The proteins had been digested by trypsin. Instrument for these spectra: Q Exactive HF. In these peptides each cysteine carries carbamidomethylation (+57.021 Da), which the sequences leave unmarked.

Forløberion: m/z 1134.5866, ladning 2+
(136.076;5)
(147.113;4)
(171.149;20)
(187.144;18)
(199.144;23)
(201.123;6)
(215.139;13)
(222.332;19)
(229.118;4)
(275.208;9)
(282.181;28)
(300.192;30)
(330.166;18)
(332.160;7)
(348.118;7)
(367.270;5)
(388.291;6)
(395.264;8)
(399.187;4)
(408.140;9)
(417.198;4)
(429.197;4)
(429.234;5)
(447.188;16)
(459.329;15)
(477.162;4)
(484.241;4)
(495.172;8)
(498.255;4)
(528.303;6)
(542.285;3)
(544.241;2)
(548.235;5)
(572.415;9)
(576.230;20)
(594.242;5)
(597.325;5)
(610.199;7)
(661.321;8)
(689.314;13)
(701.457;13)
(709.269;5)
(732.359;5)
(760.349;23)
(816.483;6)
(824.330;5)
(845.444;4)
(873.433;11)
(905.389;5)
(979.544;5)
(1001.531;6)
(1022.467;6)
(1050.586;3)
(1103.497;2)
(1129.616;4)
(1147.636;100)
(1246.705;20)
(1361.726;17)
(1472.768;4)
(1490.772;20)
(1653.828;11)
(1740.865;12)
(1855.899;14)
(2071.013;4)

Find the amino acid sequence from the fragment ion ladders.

The neutral mass is 2267.159 Da for the 2+ precursor at m/z 1134.5866.

y series, read from the C-terminus, starting from water plus a proton (19.018):
y1 147.113: +128.095 = K
y2 275.208: +128.095 = K
y3 388.291: +113.083 = L/I
y4 459.329: +71.038 = A
y5 572.415: +113.086 = L/I
y6 701.457: +129.042 = E
y7 816.483: +115.026 = D
y8 979.544: +163.061 = Y
y9 1050.586: +71.042 = A
y10 1147.636: +97.050 = P
y11 1246.705: +99.069 = V
y12 1361.726: +115.021 = D
y13 1490.772: +129.046 = E
y14 1653.828: +163.056 = Y
y15 1740.865: +87.037 = S
y16 1855.899: +115.034 = D
From the last y ion up to MH+: 412.27 = a stretch that the mass alone does not identify

b ions, from the N-terminus, starting at a proton (1.007):
b2 199.144: +198.137 = a gap consistent with V + V
b3 300.192: +101.048 = T
b5 528.303: +228.111 = a gap that may be D + L/I, or E + V, or M + P (this step gives no order)
b? 1022.467: +494.164 = a stretch that the mass alone does not identify

From b 300.192, y 1855.899 and the neutral mass: 113.08 = L/I

Putting the steps together: <gap 198.137>TLDSYEDVPAYDELALKK. This is not a full sequence. Mass does not tell L from I, so L stands for either.

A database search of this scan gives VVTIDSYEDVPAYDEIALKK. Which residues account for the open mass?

VV weighs 198.137, for the gap of 198.137.
The whole peptide comes to 2267.157 Da, against 2267.159 measured.

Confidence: 99%
Fragment matches: 1147.64 is y10, 300.19 is b3, 282.18 is b3-H2O, 199.14 is b2, 576.23 is internal PAYDE, 171.15 is a2, 1246.71 is y11, 1490.77 is y13, 330.17 is internal TID, 187.14 is internal TI-CO, 1361.73 is y12, 447.19 is internal PAYD, 459.33 is y4, 1855.90 is y16, 689.31 is internal PAYDEI, 701.46 is y6, 215.14 is internal TI, 1740.87 is y15, 1653.83 is y14, 408.14 is internal YED, 275.21 is y2, 572.42 is y5, 395.26 is b4-H2O, 495.17 is internal DSYE, 332.16 is internal PAY, 816.48 is y7, 201.12 is internal VT, 528.30 is b5, 1022.47 is b9, 388.29 is y3, 136.08 is imm Y, 979.54 is y8, 429.23 is internal VTID, 597.33 is b6-H2O, 1472.77 is y13-H2O, 147.11 is y1, 1129.62 is y10-H2O, 417.20 is internal TIDS, 229.12 is internal ID, 429.20 is internal DEIA, 1050.59 is y9